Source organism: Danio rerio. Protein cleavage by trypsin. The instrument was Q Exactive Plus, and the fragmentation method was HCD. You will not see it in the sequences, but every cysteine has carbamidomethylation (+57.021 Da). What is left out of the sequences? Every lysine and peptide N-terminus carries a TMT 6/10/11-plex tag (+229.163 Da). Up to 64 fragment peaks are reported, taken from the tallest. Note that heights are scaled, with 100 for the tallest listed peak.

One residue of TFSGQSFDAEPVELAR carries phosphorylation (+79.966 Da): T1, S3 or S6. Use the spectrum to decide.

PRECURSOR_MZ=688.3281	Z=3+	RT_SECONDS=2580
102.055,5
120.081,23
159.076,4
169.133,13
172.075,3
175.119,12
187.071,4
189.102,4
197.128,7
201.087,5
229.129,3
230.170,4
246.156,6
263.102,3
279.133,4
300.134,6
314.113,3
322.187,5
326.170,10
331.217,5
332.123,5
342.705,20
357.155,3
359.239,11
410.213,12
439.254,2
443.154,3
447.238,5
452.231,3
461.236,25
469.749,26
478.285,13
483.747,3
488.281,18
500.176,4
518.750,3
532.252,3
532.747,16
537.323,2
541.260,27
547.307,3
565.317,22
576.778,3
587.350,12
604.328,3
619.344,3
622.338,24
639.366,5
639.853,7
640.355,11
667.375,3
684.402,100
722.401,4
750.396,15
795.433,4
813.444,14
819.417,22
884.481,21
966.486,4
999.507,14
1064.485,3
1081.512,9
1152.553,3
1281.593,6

Localization to S6 is in line with b3 at 565.317, b4 at 622.338 and b5 at 750.396; localization to S3 is not. With the modification on S6 there is a fit to b3 at 565.317, b4 at 622.338 and b5 at 750.396; with it on T1 there is not. Modification site S6, peptide TFSGQS[Phospho]FDAEPVELAR.

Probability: 99%
Fragment assignments:
y6 684.402
b4 622.338
F immonium 120.081
b3 565.317
b6-H3PO4 819.417
y8 884.481
y6^2 342.705
y4 488.281
b5 750.396
y9 999.507
y7 813.444
b2 478.285
int PV-CO 169.133
y5 587.350
y1 175.119
y3 359.239
int EPV 326.170
b8-H3PO4 1081.512
int PV 197.128
b10-H3PO4 1281.593
y2 246.156
b1 331.217
int AE 201.087
E immonium 102.055
b7-H3PO4 966.486
tag ion 230.170
y7-H2O 795.433
int DA 187.071
int DA-CO 159.076
a5 722.401
b4-H2O 604.328
int FD 263.102
y6-NH3 667.375
y2-NH3 229.129
b3-H2O 547.307
b9-H3PO4 1152.553
a3 537.323
int PVEL 439.254